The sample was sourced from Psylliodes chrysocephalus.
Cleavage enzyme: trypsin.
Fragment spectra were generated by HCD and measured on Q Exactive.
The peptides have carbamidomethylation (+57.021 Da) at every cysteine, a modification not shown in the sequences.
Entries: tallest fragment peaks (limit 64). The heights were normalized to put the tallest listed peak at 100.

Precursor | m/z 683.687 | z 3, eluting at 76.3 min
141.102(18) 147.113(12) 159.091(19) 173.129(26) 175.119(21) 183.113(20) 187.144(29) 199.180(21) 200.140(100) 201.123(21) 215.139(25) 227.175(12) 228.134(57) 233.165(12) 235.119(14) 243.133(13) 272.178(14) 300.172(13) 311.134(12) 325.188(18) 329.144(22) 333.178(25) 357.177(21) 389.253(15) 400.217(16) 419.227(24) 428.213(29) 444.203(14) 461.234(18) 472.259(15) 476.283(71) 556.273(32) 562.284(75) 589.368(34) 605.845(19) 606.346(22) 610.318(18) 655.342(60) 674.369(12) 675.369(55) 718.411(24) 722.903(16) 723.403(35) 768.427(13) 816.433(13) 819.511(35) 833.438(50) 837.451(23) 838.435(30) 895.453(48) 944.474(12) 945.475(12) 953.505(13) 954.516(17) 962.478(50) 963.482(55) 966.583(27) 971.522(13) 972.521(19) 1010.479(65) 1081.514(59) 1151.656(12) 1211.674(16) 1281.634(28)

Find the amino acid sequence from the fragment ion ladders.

Converting the precursor at m/z 683.687 (3+) to neutral mass gives 2048.039 Da.

From the C-terminus, the y series, with water plus one proton (19.018) as its origin:
y1 147.113: +128.095 = K
y? 333.178: +186.065 = possibly W, or A + D, or E + G (order not shown)
y? 461.234: +128.056 = Q
y? 562.284: +101.050 = T
y? 675.369: +113.085 = L/I
y? 838.435: +163.066 = Y
y? 895.453: +57.018 = G
y? 1010.479: +115.026 = D
y? 1081.514: +71.035 = A
y? 1281.634: +200.120 = possibly L/I + S, or T + V (order not shown)
From the end of the y ladder to the whole peptide (MH+): 767.41 = a stretch of undetermined residues

Start at 1.007 (a proton) and follow the b series from the N-terminus:
b2 228.134: +227.127 = possibly A + R, or L/I + N, or Q + V (order not shown)
b3 357.177: +129.043 = E
b4 428.213: +71.036 = A
b5 556.273: +128.060 = Q
b6 655.342: +99.069 = V
b7 768.427: +113.085 = L/I

Sequence with mass gaps: {227.127}EAQVL{200.120}ADGYLTQ{186.065}K. Mass does not tell L from I, so L stands for either.

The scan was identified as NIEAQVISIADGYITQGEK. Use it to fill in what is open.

- NI: calculated 227.127, observed 227.127
- SI: calculated 200.116, observed 200.120
- GE: calculated 186.064, observed 186.065
Total: 2048.043 Da calculated, 2048.039 Da from the precursor.

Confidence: confident, 99%
Fragment matches: y1 at 147.11, y3 at 333.18, y4 at 461.23, y5 at 562.28, y6 at 675.37, y7 at 838.44, y8 at 895.45, y9 at 1010.48, y10 at 1081.51, y12 at 1281.63, b2 at 228.13, b3 at 357.18, b4 at 428.21, b5 at 556.27, b6 at 655.34, b7 at 768.43, b8-H2O at 837.45, a2 at 200.14, a4 at 400.22, internal IS-CO at 173.13, internal IS-H2O at 183.11, internal IT-CO at 187.14, internal IS at 201.12, internal IT at 215.14, internal IE at 243.13, internal EAQ-H2O at 311.13, internal EAQ at 329.14